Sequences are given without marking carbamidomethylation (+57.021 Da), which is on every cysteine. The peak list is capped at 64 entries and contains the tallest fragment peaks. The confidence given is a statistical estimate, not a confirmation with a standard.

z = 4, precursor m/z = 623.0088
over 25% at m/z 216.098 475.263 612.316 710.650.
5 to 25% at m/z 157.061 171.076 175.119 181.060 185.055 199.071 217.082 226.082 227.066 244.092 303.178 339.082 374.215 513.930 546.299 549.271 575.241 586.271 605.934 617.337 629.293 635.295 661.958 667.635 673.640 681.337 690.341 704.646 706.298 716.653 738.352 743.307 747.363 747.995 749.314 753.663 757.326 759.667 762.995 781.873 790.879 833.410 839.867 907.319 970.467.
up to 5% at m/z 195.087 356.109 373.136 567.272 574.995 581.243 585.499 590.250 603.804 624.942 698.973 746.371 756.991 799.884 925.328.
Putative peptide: NEEDEGHSNSS[+79.9663]PRHSEAATAQR
Confidence: strong
Other possibilities: NEEDEGHSNS[+79.9663]SPRHSEAATAQR [very weak]
Localization is not certain.
Modifications: phosphorylation on S11
Elemental formula: C93H146N35O44P
Calculated mass: 2488.0001 Da
Error: +2.4 ppm
Intensity explained: 57%
Protein match: Heterogeneous nuclear ribonucleoprotein D0 (HNRNPD, Q14103)
Protein positions: 73-94
Organism: Homo sapiens
Stretches of unproven order: N1-E2, D4-E5, S8-S11, P12-R13, S15-E16
Fragment assignments under the best match: y1 +R = 175.119, y2 +Q = 303.178, y3 +A = 374.215, y4 +T = 475.263, y5 +A = 546.299, y6 +A = 617.337, y8 +SE = 833.410, y9 +H = 970.467, y11^2 +PR = 612.316, y15^2 = 839.867, y16^3 +H = 605.934, y17^3 +G = 624.942, y19^3 +DE = 706.298, y20^3 +E = 749.314, b2 +NE = 244.092, b3 +E = 373.136, y11-NH3^2 = 603.804, y13-H3PO4^2 = 690.341, y14-H3PO4^2 = 747.363, y15-H3PO4^2 = 790.879, b2-H2O = 226.082, b2-NH3 = 227.066, b3-NH3 = 356.109, a2 = 216.098, int GH = 195.087, int SE-H2O = 199.071, int SE = 217.082

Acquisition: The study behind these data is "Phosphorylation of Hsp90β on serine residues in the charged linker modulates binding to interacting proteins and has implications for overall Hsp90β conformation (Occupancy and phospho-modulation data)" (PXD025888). The biological material was derived from Homo sapiens. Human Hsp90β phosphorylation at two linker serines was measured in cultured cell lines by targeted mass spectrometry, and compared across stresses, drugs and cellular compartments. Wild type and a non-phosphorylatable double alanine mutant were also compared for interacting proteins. Analysis was carried out on Orbitrap Fusion.